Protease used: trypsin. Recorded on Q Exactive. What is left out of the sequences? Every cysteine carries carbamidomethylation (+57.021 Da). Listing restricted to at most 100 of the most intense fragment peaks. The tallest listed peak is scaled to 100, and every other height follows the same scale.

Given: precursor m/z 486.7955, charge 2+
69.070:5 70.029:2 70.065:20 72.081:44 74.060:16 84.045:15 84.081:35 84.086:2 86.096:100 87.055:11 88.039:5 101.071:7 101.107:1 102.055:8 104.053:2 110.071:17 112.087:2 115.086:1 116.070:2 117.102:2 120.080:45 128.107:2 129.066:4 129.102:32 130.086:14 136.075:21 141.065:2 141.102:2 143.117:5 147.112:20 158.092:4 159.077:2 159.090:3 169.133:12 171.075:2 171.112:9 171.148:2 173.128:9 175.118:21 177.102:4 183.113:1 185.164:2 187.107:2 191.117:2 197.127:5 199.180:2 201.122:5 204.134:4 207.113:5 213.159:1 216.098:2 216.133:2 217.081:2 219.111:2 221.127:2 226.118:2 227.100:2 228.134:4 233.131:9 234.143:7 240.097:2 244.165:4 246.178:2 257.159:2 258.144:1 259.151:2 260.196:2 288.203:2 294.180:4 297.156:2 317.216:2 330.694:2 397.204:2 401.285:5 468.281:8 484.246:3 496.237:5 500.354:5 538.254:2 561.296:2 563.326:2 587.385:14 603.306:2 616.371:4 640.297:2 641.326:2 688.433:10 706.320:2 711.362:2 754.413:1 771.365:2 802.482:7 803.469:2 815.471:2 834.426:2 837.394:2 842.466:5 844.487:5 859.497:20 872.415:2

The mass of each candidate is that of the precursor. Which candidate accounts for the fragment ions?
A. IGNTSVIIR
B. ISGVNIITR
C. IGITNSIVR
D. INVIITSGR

IGNTSVIIR, labeled A. The b and y ion matches total 9 for A, 5 for B, 4 for C and 3 for D.

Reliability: high, 99%
Fragment assignments: 86.096 -> L/I immonium | 72.081 -> V immonium | 175.118 -> y1 | 859.497 -> y8 | 74.060 -> T immonium | 587.385 -> y5 | 87.055 -> N immonium | 688.433 -> y6 | 171.112 -> b2 | 802.482 -> y7 | 842.466 -> y8-NH3 | 500.354 -> y4 | 401.285 -> y3 | 143.117 -> a2 | 158.092 -> y1-NH3 | 288.203 -> y2 | 257.159 -> a3 | 112.087 -> R-NH3 immonium